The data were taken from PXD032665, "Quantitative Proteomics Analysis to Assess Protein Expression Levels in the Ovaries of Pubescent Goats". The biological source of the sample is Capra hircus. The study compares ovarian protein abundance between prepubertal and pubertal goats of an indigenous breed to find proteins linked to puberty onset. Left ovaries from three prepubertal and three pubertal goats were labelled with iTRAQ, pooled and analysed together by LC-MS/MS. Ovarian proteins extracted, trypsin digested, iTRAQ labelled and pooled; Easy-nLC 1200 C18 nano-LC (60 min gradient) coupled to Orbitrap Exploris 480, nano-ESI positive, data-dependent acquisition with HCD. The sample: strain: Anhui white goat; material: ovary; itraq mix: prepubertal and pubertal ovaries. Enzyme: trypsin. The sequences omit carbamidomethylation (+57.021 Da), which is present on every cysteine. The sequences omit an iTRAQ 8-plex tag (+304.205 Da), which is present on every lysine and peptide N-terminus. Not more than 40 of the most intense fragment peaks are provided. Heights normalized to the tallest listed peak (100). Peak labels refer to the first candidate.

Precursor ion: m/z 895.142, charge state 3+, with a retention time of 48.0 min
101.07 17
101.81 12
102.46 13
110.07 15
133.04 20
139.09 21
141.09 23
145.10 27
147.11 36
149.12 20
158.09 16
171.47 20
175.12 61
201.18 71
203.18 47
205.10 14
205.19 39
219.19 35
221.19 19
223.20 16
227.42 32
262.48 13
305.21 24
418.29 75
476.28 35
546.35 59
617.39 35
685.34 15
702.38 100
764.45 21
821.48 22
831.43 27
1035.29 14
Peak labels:
  101.07 immonium Q
  133.04 immonium C(cam)
  158.09 y1-NH3
  175.12 y1
  205.10 int FG
  418.29 b1
  476.28 y4
  546.35 b2
  617.39 b3
  685.34 y6-NH3
  702.38 y6
  764.45 b4
  821.48 b5
  831.43 y7
Putative IDs: {"LQAFGFCEYKEPESTLR": "90%"}
Calculated mass: 2682.3937 Da
Intensity explained: 51%
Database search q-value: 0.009
From protein: RRM domain-containing protein (A0A8C2R220)
Position in protein: 126-142